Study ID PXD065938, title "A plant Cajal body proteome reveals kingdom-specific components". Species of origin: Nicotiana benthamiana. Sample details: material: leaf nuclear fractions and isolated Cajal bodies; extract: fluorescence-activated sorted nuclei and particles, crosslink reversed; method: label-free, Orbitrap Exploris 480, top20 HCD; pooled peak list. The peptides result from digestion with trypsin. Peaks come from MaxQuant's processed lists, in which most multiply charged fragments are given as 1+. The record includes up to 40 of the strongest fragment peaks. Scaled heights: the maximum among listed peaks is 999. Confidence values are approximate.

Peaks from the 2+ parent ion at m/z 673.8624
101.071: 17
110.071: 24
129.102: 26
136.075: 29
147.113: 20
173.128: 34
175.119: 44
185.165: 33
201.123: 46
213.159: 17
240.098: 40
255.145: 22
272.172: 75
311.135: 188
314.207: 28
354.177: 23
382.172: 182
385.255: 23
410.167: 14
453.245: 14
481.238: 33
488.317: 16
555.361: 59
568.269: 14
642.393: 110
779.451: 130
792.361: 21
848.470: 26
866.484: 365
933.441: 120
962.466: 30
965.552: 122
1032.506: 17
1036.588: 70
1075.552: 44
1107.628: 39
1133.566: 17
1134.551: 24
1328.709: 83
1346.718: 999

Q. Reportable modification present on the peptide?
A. Yes, it is modified: cyclisation to pyroglutamate on the N-terminus.

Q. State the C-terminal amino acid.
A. R, arginine.

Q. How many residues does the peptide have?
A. Length: 13 residues.

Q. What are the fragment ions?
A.
y1 175.119
y2 272.172
y3 385.255
y5 555.361
y6 642.393
y7 779.451
y8 866.484
y9 965.552
y10 1036.588
y11 1107.628
b2 240.098
b3 311.135
b4 382.172
b5 481.238
b6 568.269
b8 792.361
b10 962.466
b11 1075.552
y2-NH3 255.145
y8-H2O 848.470
a4 354.177
a5 453.245
precursor 1346.718
immonium Q 101.071
immonium H 110.071

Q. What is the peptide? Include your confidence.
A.
#1 (-17.03)-QQAAVSHSGLLPR	confident, 99%